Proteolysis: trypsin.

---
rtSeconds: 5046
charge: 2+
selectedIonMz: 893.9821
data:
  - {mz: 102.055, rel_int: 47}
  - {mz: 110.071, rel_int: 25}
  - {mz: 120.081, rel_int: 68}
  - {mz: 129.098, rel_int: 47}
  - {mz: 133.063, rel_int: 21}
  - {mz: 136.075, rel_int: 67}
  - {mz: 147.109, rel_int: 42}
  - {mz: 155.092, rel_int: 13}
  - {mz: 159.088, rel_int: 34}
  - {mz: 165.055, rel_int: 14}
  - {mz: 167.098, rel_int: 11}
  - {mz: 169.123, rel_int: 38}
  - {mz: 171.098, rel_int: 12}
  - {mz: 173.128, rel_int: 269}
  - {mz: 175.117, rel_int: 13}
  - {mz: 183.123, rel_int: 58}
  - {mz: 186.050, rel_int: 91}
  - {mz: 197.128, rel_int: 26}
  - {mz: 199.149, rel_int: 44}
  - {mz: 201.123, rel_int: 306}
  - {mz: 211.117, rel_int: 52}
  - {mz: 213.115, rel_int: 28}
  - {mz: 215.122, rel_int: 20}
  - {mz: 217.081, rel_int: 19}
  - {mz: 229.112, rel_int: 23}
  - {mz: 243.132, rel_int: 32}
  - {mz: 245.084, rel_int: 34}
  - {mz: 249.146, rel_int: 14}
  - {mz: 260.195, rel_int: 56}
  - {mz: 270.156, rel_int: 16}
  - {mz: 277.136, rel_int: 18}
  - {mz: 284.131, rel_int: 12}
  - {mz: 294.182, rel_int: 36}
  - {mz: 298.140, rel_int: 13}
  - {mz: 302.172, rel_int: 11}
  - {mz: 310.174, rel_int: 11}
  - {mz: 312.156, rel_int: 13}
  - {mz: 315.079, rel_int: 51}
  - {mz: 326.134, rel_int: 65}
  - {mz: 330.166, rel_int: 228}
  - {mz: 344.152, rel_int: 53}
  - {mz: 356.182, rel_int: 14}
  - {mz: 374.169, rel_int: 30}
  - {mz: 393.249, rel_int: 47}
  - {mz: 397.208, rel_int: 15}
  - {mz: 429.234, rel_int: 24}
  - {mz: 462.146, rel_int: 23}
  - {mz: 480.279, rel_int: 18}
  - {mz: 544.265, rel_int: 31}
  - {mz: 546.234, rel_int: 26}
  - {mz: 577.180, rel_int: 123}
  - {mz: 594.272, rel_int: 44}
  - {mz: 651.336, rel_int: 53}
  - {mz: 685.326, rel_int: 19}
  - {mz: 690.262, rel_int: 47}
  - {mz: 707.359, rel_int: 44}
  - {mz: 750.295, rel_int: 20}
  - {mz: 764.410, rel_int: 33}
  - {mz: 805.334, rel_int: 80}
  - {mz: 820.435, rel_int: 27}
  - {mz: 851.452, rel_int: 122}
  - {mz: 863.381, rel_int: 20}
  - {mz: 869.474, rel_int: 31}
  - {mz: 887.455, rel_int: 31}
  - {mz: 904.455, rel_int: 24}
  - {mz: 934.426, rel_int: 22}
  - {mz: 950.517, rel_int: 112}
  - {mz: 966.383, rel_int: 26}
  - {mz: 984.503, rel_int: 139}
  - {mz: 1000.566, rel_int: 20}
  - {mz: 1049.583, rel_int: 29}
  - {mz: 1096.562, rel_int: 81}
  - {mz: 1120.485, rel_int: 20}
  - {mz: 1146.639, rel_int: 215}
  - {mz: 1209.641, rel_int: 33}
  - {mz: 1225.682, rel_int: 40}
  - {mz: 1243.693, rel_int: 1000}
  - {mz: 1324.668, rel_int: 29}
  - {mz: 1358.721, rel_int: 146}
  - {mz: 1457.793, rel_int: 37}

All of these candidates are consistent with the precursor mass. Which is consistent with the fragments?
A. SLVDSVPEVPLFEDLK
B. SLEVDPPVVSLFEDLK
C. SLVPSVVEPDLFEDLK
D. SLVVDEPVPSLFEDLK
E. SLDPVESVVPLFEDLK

Option: B; peptide: SLEVDPPVVSLFEDLK. Compare the matched b and y ions: 4 for A, 14 for B, 4 for C, 5 for D and 5 for E.

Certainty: 99%
Identified fragments:
mz,ion
260.195,y2+
651.336,y5+
764.410,y6+
851.452,y7+
950.517,y8+
1049.583,y9+
1146.639,y10+
1243.693,y11+
1358.721,y12+
1457.793,y13+
201.123,b2+
330.166,b3+
429.234,b4+
544.265,b5+
1225.682,y11-H2O+
312.156,b3-H2O+
173.128,a2+
302.172,a3+
197.128,PV internal
243.132,LE internal
294.182,PPV internal
393.249,PPVV internal
480.279,PPVVS internal
102.055,immonium E
120.081,immonium F